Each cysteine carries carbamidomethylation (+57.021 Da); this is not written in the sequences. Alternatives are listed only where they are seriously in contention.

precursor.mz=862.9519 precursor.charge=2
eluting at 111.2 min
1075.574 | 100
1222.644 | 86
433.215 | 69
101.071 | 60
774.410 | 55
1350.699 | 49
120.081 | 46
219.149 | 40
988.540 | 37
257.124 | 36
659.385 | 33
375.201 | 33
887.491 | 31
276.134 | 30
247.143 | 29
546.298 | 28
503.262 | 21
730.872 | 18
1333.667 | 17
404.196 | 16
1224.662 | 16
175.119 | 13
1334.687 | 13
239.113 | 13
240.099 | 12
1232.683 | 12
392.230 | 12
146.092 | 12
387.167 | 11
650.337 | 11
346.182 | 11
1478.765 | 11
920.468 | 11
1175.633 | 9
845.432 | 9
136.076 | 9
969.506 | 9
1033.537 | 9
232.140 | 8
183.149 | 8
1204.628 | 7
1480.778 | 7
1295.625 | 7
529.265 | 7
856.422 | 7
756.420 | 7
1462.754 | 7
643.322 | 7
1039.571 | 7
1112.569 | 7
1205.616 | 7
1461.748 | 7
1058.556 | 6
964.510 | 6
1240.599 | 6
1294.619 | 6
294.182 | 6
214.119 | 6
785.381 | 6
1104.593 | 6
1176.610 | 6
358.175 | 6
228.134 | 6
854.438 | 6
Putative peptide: VFQQFSTLDLISNGR
Conf.: 50%
Other possibilities: VFQQFSTLDLLSNGR, probability 50%
Neutral mass: 1723.889 Da
Marked peaks for the first candidate: Q immonium (101.071) | F immonium (120.081) | y1 (175.119) | a2 (219.149) | y2 (232.140) | b2 (247.143) | internal QQ (257.124) | internal FQ (276.134) | y3 (346.182) | b3-NH3 (358.175) | b3 (375.201) | internal FQQ (404.196) | y4 (433.215) | b4 (503.262) | y5-NH3 (529.265) | y5 (546.298) | b5 (650.337) | y6 (659.385) | y13-H2O++ (730.872) | y7 (774.410) | p-NH3++ (854.438) | y8 (887.491) | y9 (988.540) | y10-NH3 (1058.556) | y10 (1075.574) | y11-H2O (1204.628) | y11-NH3 (1205.616) | y11 (1222.644) | y12-NH3 (1333.667) | y12 (1350.699) | y13-NH3 (1461.748) | y13-NH3 isotope (1462.754) | y13 (1478.765)

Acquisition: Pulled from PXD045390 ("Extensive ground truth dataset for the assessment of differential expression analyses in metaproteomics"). The enzyme used for digestion was trypsin. Fragmentation: HCD; instrument: Orbitrap Exploris 480.